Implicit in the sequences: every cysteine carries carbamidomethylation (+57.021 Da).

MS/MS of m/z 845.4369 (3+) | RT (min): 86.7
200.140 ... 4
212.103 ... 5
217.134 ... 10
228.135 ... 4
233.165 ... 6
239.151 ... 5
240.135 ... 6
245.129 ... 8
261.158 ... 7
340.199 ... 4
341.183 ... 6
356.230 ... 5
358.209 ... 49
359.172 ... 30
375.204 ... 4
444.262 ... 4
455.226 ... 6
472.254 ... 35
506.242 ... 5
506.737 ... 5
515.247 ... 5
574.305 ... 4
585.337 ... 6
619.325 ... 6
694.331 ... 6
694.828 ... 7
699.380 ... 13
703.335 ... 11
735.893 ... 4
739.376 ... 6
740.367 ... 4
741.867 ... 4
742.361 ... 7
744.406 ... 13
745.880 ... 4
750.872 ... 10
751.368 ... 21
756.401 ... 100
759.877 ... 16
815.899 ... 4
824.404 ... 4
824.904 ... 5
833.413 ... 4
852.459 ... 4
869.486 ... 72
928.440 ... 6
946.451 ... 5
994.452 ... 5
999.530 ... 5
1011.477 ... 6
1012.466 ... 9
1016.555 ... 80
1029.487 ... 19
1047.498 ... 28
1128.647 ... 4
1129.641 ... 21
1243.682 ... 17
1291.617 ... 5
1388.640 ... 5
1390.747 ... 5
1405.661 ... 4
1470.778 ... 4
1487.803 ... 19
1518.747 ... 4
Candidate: QKVEGSESTTPFNLFIGNLNPNK - 99%
Modifications: none
Elemental formula: C112H176N30O37
Calculated monoisotopic mass: 2533.2813 Da
Mass error: +3.0 ppm
Explained intensity: 92%
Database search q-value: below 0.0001
Neutral mass: 2533.289 Da
Assignments: 200.14 int NL-CO, 212.10 int NP, 217.13 int PF-CO, 228.14 int NL, 239.15 b2-H2O, 240.14 b2-NH3, 245.13 int PF, 261.16 y2, 340.20 y3-H2O, 341.18 y3-NH3, 356.23 b3, 358.21 y3, 359.17 int PFN, 375.20 int FNL, 455.23 y4-NH3, 472.25 y4, 515.25 b10-H2O^2, 585.34 y5, 619.33 int PFNLF, 694.33 b13-H2O^2, 694.83 b13-NH3^2, 699.38 y6, 703.34 b13^2, 735.89 y13-NH3^2, 739.38 y7-NH3, 740.37 b7-H2O, 744.41 y13^2, 750.87 b14-H2O^2, 751.37 b14-NH3^2, 756.40 y7, 759.88 b14^2, 824.40 b15-H2O^2, 824.90 b15-NH3^2, 833.41 b15^2, 852.46 y8-NH3, 869.49 y8, 928.44 b9-H2O, 946.45 b9, 999.53 y9-NH3, 1016.56 y9, 1029.49 b10-H2O, 1047.50 b10, 1129.64 y10, 1243.68 y11, 1291.62 b12, 1388.64 b13-NH3, 1390.75 y12, 1405.66 b13, 1470.78 y13-NH3, 1487.80 y13, 1518.75 b14

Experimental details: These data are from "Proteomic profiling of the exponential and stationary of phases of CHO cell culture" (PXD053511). The biological source of the sample is Cricetulus griseus. The sample: strain: CHO-K1GS (non-antibody producing); material: cell pellet; medium: CD FortiCHO with 4 mM L-glutamine; treatment: cycloheximide before harvest; dose: 100 µg/ml for 5 min; time: 96 h (exponential phase). The digestion used trypsin. Acquisition: HCD on Orbitrap Eclipse.